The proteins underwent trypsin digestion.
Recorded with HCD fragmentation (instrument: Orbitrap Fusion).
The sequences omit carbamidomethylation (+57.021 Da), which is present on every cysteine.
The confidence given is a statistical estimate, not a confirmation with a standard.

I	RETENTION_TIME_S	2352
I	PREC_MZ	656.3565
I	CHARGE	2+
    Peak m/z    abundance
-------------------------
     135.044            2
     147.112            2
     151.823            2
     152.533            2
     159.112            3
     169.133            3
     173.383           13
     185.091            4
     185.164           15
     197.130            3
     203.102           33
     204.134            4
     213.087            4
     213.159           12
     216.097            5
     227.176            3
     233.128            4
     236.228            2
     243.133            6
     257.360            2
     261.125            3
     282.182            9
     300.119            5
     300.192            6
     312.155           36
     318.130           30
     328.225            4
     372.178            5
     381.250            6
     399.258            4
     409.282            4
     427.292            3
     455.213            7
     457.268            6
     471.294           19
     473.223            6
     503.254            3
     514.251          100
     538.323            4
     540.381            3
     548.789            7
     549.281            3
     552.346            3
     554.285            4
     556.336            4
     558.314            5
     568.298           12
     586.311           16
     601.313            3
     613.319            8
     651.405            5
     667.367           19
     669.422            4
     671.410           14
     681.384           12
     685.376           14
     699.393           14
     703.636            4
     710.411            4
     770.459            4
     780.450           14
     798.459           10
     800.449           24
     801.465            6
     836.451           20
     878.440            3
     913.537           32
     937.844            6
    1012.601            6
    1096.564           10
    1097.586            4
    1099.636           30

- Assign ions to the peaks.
  203.102: y2 | 318.130: y3 | 514.251: y5 | 613.319: y6 | 243.133: b2 | 372.178: b3 | 473.223: b4 | 586.311: b5 | 699.393: b6 | 798.459: b7 | 185.091: y2-H2O | 300.119: y3-H2O | 455.213: b4-H2O | 568.298: b5-H2O | 681.384: b6-H2O | 780.450: b7-H2O | 558.314: a5 | 312.155: int(PVD) | 328.225: int(TIL) | 409.282: int(LVPV) | 427.292: int(TILV) | 457.268: int(ETIL)

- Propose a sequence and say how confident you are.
  LEETILVPVDPS - 99%